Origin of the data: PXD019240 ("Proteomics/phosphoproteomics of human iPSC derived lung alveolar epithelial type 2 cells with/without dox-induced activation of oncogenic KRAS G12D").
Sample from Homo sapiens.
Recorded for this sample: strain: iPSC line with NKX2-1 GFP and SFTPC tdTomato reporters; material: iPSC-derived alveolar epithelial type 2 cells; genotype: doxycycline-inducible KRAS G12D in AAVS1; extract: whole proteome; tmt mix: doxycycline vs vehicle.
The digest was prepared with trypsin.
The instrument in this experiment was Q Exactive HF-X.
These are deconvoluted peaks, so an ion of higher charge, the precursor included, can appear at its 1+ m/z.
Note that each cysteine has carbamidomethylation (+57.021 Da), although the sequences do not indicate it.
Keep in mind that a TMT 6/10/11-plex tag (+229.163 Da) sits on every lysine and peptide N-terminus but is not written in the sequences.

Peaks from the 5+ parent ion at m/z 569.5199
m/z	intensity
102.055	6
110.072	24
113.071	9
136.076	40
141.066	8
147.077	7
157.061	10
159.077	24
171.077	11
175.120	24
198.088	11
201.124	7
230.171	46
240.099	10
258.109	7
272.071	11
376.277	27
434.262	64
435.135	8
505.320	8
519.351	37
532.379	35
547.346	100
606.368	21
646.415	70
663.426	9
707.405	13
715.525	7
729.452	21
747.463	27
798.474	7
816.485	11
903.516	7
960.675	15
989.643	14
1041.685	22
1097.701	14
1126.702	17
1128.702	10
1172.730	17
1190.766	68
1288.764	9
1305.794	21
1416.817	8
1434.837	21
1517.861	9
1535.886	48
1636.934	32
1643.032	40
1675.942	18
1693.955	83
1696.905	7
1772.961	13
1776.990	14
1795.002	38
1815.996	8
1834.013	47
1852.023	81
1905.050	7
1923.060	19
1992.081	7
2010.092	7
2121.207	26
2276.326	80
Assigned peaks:
immonium E 102.055
internal SA-H2O 141.066
internal SA 159.077
y1+ 175.120
internal VT 201.124
intact tag 230.171
b2+ 434.262
a3+ 519.351
y2+ 532.379
b3+ 547.346
b4+ 646.415
internal KK 715.525
b5-H2O+ 729.452
b5+ 747.463
b6-H2O+ 816.485
b7-H2O+ 903.516
y4+ 960.675
y6+ 1190.766
y7-NH3+ 1288.764
y7+ 1305.794
y8-H2O+ 1416.817
y8+ 1434.837
y9-H2O+ 1517.861
y9+ 1535.886
y10+ 1636.934
y11-H2O+ 1675.942
y11+ 1693.955
y12-H2O+ 1776.990
y12+ 1795.002
y13-H2O+ 1834.013
y13+ 1852.023
y14-H2O+ 1905.050
y14+ 1923.060
y15-H2O+ 1992.081
y15+ 2010.092
Peptide call: FGIVTSSAGTGTTEDTEAKKR
Match probability: 99%
Calculated mass: 2842.5645 Da
Mass error: -0.5 ppm
Bond coverage: 17 of 20
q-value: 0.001
Residues whose order the peaks leave open: F1-G2, T16-E17, A18-K19